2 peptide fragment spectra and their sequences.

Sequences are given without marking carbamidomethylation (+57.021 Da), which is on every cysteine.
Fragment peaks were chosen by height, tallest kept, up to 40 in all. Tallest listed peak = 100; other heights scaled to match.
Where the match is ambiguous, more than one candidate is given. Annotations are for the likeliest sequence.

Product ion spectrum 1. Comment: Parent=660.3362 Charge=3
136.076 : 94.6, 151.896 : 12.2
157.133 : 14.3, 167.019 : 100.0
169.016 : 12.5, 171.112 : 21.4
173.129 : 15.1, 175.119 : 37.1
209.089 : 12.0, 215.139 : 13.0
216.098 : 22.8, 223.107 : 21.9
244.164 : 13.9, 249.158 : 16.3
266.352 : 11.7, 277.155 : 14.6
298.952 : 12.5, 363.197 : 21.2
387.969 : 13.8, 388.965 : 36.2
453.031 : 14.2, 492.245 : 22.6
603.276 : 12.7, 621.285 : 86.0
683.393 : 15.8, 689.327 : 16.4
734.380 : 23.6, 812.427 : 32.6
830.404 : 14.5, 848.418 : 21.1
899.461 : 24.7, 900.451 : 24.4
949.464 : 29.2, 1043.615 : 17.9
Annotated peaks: y5 621.285, y1 175.119, y8 949.464, y6 734.380, y4 492.245, b2 171.112, y3 363.197, y7 848.418, b8 689.327, y7-H2O 830.404, y5-H2O 603.276
Plausible peptides: {"IGVAM[+15.9949]GSGIGGLTNIEETSR selected as M+1": "90%"}

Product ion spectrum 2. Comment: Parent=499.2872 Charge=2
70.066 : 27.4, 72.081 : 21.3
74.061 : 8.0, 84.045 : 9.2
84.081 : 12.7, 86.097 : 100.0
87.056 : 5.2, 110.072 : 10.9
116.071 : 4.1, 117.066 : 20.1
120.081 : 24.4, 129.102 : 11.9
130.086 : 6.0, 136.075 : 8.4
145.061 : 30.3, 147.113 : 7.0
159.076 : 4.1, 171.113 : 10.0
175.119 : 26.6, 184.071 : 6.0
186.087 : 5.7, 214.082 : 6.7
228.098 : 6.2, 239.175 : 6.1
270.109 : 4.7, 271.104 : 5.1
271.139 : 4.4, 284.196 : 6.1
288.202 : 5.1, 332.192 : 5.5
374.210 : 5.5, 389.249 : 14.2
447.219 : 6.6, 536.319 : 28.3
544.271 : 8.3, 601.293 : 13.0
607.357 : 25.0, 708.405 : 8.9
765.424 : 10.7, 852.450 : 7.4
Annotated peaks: imm(L/I) 86.097, imm(P) 70.066, y7 601.293, imm(K-NH3) 84.081, y1-H2O 129.102, b2 171.113, y6 544.271, y1 147.113, y5 447.219, b3 284.196, y1-NH3 130.086, int. GAG 186.087, y4 332.192, int. GPN[+0.9840] 270.109
Plausible peptides: {"IGLLGPN[+0.9840]GAGK": "95%"}

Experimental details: Proteins were cut into peptides with trypsin. Tandem mass spectra were obtained on Q Exactive by means of HCD fragmentation.